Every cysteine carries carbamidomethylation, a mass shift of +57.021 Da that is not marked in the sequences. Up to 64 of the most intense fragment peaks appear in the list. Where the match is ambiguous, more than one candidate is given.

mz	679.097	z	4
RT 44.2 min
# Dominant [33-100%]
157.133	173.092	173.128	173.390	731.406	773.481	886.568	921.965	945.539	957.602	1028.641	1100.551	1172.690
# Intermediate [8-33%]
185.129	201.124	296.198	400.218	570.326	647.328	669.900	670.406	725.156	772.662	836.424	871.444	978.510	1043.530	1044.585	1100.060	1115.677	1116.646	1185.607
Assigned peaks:
647.328 y6
921.965 y17(2+)
978.510 y18(2+) +I
1100.060 y20(2+) +NE
201.124 b2 +SI
871.444 b9
1043.530 b11 +TA
173.128 a2
Likeliest peptide: SIGGTVNEITAAVCVLTHN[Deamidated]KPGSVCK - 50%

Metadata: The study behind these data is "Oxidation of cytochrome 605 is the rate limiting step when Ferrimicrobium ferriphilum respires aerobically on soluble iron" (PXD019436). organism=Ferrimicrobium acidiphilum DSM 19497. Sample details: run type: fraction series; strain: DSM 19497; material: cells; fraction: basic reverse phase fraction 02. The protease here was trypsin. Spectra were acquired by HCD fragmentation; the instrument was Orbitrap Fusion.